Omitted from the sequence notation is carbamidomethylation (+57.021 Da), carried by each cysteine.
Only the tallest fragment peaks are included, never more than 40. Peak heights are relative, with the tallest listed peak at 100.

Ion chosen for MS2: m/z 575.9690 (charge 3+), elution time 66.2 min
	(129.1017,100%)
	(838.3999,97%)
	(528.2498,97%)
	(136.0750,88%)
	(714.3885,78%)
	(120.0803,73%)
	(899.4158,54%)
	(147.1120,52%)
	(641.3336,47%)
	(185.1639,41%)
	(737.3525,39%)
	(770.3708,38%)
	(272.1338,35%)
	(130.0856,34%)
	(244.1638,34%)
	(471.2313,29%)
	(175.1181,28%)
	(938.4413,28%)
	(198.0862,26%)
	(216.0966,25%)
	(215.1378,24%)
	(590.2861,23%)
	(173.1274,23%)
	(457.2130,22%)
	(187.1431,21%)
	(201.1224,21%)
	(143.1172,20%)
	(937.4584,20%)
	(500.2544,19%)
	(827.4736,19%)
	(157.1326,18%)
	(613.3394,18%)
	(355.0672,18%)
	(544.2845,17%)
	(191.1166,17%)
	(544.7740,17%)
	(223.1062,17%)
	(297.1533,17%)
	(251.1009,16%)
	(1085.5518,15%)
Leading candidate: RDGQAIEEIGIYHPK, probability 0.95
PTMs: none
Chemical formula: C76H120N22O24
Theoretical neutral mass: 1724.8846 Da
Cleavages seen: 11 of 14
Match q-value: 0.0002
Measured neutral mass: 1724.885 Da
Residues the ladder does not order: R1-D2, G3-Q4, G10-I11
Assignments: 129.1017 y1-H2O, 130.0856 y1-NH3, 136.0750 Y immonium, 147.1120 y1, 191.1166 y3++, 244.1638 y2, 272.1338 b2, 457.2130 b4, 471.2313 internal GIYH, 500.2544 a5, 528.2498 b5, 544.2845 y4, 613.3394 a6, 641.3336 b6, 714.3885 y6, 770.3708 b7, 827.4736 y7, 899.4158 b8, 1085.5518 y9

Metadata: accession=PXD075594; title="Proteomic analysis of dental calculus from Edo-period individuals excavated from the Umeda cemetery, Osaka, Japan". Sample details: organism: Homo sapiens; material: dental calculus (archaeological). Cleaved with trypsin. Fragment spectra were generated by HCD and measured on Q Exactive Plus.